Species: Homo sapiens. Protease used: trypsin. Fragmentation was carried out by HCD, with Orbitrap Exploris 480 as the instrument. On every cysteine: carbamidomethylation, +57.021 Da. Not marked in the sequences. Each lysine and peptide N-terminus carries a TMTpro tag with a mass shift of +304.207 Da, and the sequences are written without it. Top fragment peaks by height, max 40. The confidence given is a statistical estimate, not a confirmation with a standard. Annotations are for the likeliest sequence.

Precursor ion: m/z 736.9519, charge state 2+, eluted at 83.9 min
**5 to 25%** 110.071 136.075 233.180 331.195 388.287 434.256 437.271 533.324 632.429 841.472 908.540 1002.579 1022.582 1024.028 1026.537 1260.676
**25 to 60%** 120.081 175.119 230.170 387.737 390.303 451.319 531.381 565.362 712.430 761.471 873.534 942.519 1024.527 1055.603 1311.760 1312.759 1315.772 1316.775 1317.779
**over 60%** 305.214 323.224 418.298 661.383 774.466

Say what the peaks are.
[(451.319, "y(1) +K"), (565.362, "y(2) +N"), (712.430, "y(3) +F"), (841.472, "y(4) +E"), (942.519, "y(5) +T"), (1055.603, "y(6) +L"), (418.298, "b(1) +L"), (531.381, "b(2) +L"), (632.429, "b(3) +T"), (761.471, "b(4) +E"), (908.540, "b(5) +F"), (1022.582, "b(6) +N"), (390.303, "a(1)"), (120.081, "F immonium"), (305.214, "whole tag")]

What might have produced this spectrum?
LLTEFNK
Probability: 0.99
Other possibilities: none

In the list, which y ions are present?
y1, y2, y3, y4, y5 and y6.